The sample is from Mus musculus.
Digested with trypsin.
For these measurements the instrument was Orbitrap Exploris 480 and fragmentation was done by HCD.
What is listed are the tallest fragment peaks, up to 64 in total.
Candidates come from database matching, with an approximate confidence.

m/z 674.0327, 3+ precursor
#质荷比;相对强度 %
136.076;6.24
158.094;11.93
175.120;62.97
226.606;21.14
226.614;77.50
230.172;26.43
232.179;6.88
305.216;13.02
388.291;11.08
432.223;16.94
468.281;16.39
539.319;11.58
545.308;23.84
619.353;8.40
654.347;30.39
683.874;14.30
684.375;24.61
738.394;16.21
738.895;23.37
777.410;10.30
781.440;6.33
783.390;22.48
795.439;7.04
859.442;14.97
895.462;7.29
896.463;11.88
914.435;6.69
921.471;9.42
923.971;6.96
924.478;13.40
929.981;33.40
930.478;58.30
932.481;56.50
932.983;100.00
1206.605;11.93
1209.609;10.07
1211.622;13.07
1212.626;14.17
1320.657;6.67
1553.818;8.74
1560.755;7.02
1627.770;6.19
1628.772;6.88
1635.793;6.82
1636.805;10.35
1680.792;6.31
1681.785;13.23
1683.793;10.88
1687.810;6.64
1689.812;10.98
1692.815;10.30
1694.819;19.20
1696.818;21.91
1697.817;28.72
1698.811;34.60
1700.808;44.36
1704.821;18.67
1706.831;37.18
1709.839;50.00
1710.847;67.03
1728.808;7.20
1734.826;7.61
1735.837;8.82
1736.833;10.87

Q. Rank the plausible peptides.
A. [+304.2071]-YADEMK[+304.2071]EIQER [0.99]

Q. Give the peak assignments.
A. 175.120 y1+; 654.347 b3+; 545.308 y4+; 738.895 b7++ isotope; 783.390 b4+; 432.223 y3+; 468.281 b1+; 738.394 b7++; 683.874 y8++; 305.216 whole tag; 158.094 y1-NH3+; 539.319 b2+; 619.353 y7++; 914.435 b5+; 136.076 imm. Y

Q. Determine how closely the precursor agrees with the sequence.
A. The calculated value is m/z 674.0270, and the resulting error is +8.4 ppm.

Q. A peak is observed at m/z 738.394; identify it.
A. That peak, m/z 738.394, is b7++: the first 7 residues (YADEMKE), charge 2+.

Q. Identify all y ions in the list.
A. y1, y3, y4, y7 and y8.

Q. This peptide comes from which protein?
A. Transcriptional regulator protein Pur-beta (Purb, O35295), residues 287 to 297.